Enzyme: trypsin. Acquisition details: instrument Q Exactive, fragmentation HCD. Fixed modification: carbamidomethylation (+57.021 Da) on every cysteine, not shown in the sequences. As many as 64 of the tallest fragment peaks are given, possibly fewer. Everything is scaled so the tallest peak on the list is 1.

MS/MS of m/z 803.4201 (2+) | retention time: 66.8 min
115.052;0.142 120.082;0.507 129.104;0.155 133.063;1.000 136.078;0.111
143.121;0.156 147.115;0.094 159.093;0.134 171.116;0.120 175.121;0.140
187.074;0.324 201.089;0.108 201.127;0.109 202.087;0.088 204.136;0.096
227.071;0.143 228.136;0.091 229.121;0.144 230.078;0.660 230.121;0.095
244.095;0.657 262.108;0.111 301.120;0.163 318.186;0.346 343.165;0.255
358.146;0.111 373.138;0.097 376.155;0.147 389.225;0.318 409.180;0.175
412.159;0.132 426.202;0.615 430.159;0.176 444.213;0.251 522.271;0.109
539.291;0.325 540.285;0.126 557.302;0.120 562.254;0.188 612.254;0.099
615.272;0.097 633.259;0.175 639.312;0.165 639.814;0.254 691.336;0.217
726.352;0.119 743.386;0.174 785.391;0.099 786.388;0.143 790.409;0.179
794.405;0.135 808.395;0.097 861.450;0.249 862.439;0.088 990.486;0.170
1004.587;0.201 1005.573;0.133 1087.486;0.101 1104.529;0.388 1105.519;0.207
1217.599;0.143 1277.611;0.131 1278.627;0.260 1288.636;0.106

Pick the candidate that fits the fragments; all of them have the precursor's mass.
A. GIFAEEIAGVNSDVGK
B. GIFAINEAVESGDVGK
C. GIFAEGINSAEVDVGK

B fits best. Number of matched b and y ions: 6 for A, 10 for B and 6 for C.

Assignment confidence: confident, 99%
Matched peaks:
147.115: y1
204.136: y2
691.336: y7
790.409: y8
861.450: y9
990.486: y10
1104.529: y11
1217.599: y12
1288.636: y13
171.116: b2
318.186: b3
389.225: b4
129.104: y1-H2O
1087.486: y11-NH3
143.121: a2
794.405: p-H2O++
120.082: imm(F)